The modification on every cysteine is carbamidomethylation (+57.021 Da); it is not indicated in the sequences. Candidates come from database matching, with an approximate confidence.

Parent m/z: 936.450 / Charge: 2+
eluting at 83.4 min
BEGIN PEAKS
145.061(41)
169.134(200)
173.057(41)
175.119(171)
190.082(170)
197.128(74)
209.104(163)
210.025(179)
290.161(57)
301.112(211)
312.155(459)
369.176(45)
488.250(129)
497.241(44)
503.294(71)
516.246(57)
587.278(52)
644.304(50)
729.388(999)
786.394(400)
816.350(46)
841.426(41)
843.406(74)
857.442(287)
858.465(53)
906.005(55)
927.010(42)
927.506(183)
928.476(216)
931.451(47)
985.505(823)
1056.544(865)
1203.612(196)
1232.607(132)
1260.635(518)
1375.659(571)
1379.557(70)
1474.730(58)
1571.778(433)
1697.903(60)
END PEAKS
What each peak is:
- y1, 175.119
- y4, 503.294
- y6, 729.388
- y7, 857.442
- y8, 928.476
- y9, 985.505
- y10, 1056.544
- y11, 1203.612
- y12, 1260.635
- y13, 1375.659
- y14, 1474.730
- y15, 1571.778
- y15++, 786.394
- b2, 173.057
- b3, 301.112
- b5, 497.241
- b8, 816.350
- y16-H2O++, 841.426
- a2, 145.061
- int. PV-CO, 169.134
- int. PV, 197.128
- int. PVD, 312.155
- int. PVDG, 369.176
- int. PVDGF, 516.246
- int. PVDGFA, 587.278
Shortlist:
#1 DGQPVDGFAGAQPESQIR 0.99
Theoretical neutral mass: 1870.8810 Da
Matched intensity: 83%
Protein match: Thioredoxin (PA4061, Q9HWW7)
Position in protein: 88-105
Protein's organism: Pseudomonas aeruginosa
Residues whose order the peaks leave open: D1-G2, P13-E14, S15-I17

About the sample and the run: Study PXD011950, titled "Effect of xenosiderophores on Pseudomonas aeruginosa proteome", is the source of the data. The sample was prepared from Pseudomonas aeruginosa PAO1. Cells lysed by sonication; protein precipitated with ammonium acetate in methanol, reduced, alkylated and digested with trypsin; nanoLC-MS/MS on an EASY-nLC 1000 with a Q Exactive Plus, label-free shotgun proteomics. Recorded for this sample: strain: PAO1; material: cell lysate; medium: iron-starvation medium. Peptides were generated by digestion with trypsin.